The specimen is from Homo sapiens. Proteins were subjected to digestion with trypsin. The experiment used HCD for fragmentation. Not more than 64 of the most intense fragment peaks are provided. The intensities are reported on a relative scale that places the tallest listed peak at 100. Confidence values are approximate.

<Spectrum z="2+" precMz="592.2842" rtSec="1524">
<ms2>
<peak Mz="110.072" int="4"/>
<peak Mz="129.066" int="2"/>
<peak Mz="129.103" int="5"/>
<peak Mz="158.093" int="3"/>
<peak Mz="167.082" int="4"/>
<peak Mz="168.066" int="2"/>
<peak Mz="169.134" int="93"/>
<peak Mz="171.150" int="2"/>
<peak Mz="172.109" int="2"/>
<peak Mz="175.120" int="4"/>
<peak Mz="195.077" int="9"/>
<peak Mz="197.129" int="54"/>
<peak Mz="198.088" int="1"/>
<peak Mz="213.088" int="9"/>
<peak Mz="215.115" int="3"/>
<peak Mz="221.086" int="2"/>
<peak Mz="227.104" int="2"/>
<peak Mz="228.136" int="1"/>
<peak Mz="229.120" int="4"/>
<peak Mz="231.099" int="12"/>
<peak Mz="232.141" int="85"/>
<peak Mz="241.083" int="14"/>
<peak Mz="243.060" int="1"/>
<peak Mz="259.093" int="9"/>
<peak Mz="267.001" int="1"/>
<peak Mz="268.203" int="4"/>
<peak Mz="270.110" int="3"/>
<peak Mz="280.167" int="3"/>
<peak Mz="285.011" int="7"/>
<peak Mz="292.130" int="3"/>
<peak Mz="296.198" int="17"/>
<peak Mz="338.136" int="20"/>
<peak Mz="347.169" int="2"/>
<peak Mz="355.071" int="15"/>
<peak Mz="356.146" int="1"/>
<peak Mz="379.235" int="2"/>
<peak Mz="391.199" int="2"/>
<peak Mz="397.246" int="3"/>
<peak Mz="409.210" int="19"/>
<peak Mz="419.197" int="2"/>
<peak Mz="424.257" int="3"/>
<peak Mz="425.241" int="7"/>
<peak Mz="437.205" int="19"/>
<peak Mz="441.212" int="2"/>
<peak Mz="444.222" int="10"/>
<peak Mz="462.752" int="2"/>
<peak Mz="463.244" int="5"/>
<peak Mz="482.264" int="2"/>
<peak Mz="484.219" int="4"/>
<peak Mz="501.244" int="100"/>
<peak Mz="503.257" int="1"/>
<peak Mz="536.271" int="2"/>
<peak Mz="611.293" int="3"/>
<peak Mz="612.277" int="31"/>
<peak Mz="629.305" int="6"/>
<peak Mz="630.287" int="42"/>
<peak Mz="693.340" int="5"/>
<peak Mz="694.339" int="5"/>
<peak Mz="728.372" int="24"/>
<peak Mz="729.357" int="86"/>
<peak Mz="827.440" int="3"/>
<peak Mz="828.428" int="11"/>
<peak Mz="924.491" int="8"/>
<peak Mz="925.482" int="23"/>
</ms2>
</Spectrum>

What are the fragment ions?
175.120,y1
232.141,y2
347.169,y3
444.222,y4
501.244,y5
630.287,y6
729.357,y7
828.428,y8
925.482,y9
463.244,y9++
259.093,b2
356.146,b3
158.093,y1-NH3
215.115,y2-NH3
484.219,y5-NH3
612.277,y6-H2O
241.083,b2-H2O
338.136,b3-H2O
437.205,b4-H2O
536.271,b5-H2O
231.099,a2
169.134,internal PV-CO
197.129,internal PV
213.088,internal PD
227.104,internal EP
229.120,internal VQ(deam)
270.110,internal GPD
296.198,internal PVV
425.241,internal EPVV
482.264,internal PVVQ(deam)G

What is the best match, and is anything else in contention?
EEPVVQ(deam)GPDGR [firm, 99%]

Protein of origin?
Fanconi anemia group E protein (FANCE, Q9HB96), residues 70 to 80.

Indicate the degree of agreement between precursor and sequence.
Since the calculated m/z is 592.2831, the error works out to +1.8 ppm.

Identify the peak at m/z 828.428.
What appears at m/z 828.428 is y8, namely the last 8 residues (VVQGPDGR), charge 1+.

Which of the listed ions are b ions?
b2 and b3.